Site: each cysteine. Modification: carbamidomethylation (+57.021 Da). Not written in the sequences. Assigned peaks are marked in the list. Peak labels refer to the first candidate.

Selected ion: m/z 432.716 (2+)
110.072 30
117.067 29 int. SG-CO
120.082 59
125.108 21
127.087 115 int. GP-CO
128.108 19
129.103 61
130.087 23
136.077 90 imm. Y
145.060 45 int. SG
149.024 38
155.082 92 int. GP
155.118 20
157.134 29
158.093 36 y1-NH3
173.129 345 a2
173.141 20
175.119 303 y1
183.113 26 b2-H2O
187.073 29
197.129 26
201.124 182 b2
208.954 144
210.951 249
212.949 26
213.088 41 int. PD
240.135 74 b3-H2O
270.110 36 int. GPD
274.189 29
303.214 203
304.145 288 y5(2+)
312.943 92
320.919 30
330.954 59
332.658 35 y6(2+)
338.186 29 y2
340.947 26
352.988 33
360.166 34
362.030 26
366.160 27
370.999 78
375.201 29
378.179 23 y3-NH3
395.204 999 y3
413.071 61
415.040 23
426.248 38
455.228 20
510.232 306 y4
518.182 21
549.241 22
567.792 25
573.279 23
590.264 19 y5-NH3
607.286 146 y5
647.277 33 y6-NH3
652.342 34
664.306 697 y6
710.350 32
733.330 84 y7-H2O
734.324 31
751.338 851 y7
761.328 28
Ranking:
* ISGPDGYR (confidence 0.99)
Mods: none | Elemental formula: C37H57N11O13 | Calculated monoisotopic mass: 863.4137 Da | Intensity explained: 73% | Cleavages seen: 7 of 7 | Species: Homo sapiens | Measured neutral mass: 863.417 Da | Order taken from the database: none

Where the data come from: Origin (species): Homo sapiens. Dissociation method: HCD.